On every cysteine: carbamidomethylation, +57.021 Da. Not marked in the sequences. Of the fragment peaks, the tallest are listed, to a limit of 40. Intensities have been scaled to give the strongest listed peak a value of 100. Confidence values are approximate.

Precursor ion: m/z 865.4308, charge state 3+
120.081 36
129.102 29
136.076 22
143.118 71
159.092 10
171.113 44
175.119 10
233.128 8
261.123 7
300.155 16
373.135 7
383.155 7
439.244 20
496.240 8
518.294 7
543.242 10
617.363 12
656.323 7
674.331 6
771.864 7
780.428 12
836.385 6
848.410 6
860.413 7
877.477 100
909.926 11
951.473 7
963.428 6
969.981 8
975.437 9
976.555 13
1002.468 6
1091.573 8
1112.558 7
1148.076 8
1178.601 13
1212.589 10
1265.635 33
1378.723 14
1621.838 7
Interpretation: AVEAGDIWMDKISSDVPYVETLR - 99%
Mods: none; Chemical formula: C115H180N28O38S; Precursor mass error: -1.1 ppm; Protein: Vitellogenin domain-containing protein (pum2, A0A8C4GTF6)
Peak identities: 175.119 (y1), 518.294 (y4), 617.363 (y5), 780.428 (y6), 877.477 (y7), 439.244 (y7^2), 976.555 (y8), 1091.573 (y9), 1178.601 (y10), 1265.635 (y11), 1378.723 (y12), 1621.838 (y14), 969.981 (y16^2), 1112.558 (y19^2), 1148.076 (y20^2), 1212.589 (y21^2), 171.113 (b2), 300.155 (b3), 543.242 (b6), 656.323 (b7), 143.118 (a2), 233.128 (int PY-28), 261.123 (int PY), 373.135 (int EAGD), 136.076 (imm Y), 159.092 (imm W)

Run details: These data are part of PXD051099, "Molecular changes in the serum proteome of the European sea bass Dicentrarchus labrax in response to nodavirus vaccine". This one is from Dicentrarchus labrax. Conditions of this sample: material: blood serum. The protein sample was treated with trypsin for digestion. Tandem mass spectra were obtained on Orbitrap Exploris 480.